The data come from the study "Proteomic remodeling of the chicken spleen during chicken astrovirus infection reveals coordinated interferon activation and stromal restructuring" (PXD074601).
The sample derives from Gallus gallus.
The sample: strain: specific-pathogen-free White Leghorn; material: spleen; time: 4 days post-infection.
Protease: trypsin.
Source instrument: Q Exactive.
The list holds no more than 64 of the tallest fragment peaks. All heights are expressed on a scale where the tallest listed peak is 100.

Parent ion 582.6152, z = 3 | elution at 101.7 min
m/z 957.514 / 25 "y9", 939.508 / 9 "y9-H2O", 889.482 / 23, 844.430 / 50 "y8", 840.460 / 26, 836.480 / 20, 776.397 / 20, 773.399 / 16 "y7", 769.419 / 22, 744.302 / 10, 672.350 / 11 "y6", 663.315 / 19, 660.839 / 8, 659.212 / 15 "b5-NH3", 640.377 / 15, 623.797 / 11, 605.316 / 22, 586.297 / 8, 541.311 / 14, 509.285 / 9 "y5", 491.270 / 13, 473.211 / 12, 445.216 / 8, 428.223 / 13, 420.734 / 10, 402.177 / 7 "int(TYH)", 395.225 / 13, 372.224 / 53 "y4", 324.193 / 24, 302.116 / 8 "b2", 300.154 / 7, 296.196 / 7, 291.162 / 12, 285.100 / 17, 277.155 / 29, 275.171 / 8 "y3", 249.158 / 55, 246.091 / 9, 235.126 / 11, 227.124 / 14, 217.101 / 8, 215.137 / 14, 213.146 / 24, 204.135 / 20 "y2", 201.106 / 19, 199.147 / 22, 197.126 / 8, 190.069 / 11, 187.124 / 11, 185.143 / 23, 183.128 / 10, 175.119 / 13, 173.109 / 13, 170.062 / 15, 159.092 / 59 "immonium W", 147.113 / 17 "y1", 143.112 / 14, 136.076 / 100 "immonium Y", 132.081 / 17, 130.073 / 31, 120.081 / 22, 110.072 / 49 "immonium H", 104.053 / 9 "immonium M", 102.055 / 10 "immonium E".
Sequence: WDEMNIIATYHPAGK
Reliability: almost certain, 99%
Calculated mass: 1744.8243 Da | Precursor error: -0.3 ppm | Matched intensity: 39% | Bonds covered: 10 of 14 | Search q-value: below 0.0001 | Protein match: Protein phosphatase 1 regulatory inhibitor subunit 2 (PPP1R2, Q5F327) | Protein positions: 59-73 | Stretches of unproven order: W1-D2, E3-I6